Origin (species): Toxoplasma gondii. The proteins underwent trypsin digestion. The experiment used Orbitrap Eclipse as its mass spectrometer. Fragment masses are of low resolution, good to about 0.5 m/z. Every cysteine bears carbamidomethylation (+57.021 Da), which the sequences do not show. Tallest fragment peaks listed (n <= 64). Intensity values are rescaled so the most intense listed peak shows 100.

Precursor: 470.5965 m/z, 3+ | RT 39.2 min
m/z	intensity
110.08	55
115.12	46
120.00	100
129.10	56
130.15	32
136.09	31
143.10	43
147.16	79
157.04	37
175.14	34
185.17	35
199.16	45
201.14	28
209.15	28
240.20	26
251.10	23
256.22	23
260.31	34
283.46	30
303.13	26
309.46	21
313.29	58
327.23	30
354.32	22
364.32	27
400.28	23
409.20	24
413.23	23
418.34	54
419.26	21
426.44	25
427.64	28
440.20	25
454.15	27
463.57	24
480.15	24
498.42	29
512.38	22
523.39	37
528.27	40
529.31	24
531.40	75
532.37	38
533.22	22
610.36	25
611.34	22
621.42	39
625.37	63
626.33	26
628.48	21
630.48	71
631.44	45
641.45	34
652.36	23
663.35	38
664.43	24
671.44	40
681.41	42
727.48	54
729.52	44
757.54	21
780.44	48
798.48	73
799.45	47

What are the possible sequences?
AALLSGVASEAHGVK [99%]

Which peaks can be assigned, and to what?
[(110.08, "imm. H"), (115.12, "a2"), (143.10, "b2"), (147.16, "y1"), (256.22, "b3"), (303.13, "y3"), (364.32, "y7++"), (440.20, "y4"), (727.48, "y7"), (798.48, "y8"), (799.45, "y8 M+1")]

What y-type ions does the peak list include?
y1, y3, y4, y7 and y8.

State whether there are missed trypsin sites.
None.

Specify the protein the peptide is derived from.
Centrosomal protein of 44 kDa (TGME49_313790, S8G2T0), residues 111 to 125.